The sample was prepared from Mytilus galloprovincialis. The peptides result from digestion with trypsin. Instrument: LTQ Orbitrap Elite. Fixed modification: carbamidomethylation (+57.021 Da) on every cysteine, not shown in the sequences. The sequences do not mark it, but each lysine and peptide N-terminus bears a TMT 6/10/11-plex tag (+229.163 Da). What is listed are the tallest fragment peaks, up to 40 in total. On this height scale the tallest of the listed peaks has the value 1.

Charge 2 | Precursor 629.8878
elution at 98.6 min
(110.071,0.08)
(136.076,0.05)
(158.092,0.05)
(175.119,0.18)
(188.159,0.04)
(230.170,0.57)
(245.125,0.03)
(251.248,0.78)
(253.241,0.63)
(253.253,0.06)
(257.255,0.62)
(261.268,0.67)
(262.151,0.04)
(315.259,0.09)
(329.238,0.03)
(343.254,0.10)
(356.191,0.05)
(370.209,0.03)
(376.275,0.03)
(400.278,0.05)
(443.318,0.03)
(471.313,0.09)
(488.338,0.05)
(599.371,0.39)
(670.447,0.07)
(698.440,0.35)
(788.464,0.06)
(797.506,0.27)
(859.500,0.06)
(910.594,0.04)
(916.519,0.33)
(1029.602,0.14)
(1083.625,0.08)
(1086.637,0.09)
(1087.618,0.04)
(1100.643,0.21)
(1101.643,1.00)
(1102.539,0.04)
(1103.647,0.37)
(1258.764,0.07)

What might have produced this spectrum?
LGAQVVISSR
Confidence: very high

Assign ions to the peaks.
158.092 = y1-NH3, 175.119 = y1, 230.170 = cleaved tag, 245.125 = y2-NH3, 262.151 = y2, 315.259 = a1, 343.254 = b1, 356.191 = internal-GAQV, 400.278 = b2, 443.318 = a3, 471.313 = b3, 599.371 = b4, 670.447 = a5, 698.440 = b5, 788.464 = y7, 797.506 = b6, 859.500 = y8, 910.594 = b7, 916.519 = y9, 1258.764 = p

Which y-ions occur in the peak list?
y1, y2, y7, y8 and y9.

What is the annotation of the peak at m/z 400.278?
The peak at m/z 400.278 is assigned to b2, which represents the first 2 residues (LG), charge 1+.

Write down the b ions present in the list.
b1, b2, b3, b4, b5, b6 and b7.